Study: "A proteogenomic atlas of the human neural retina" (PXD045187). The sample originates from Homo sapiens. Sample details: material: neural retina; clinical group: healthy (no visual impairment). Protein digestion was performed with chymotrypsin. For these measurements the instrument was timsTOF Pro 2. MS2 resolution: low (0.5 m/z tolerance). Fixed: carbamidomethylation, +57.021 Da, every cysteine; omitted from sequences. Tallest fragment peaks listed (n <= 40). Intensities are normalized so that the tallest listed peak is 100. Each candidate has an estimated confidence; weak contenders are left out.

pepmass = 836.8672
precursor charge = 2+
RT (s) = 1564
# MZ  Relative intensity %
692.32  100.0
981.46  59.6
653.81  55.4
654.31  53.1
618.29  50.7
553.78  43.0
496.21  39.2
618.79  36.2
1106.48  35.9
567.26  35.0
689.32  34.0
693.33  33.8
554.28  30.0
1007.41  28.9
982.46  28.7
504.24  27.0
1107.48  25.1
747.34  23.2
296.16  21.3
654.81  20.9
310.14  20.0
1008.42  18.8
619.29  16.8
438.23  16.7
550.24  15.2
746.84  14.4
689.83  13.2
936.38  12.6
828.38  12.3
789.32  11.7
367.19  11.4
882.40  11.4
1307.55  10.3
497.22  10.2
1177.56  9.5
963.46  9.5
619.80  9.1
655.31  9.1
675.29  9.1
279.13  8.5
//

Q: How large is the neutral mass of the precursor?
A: 1671.720 Da [(m/z − 1.00728) × 2].

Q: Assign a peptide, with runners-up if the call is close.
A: REMEENFAVEAANY [99%]

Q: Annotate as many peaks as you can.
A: 279.13 [y2-NH3] | 296.16 [y2] | 367.19 [y3] | 438.23 [y4] | 504.24 [b8++] | 550.24 [y5-NH3] | 553.78 [b9++] | 567.26 [y5] | 618.29 [b10++] | 653.81 [b11++] | 675.29 [b5] | 689.32 [b12++] | 789.32 [b6] | 936.38 [b7] | 981.46 [y9-NH3] | 982.46 [y9-NH3 13C] | 1007.41 [b8] | 1008.42 [b8 13C] | 1106.48 [b9] | 1107.48 [b9 13C]

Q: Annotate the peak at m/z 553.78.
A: The peak at m/z 553.78 is assigned to b9++, which represents the first 9 residues (REMEENFAV), charge 2+.

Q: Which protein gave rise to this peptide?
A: Vimentin (VIM, P08670), residues 345 to 358.

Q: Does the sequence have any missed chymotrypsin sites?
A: 1 missed: after F7.

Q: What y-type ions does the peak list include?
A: y2, y3, y4 and y5.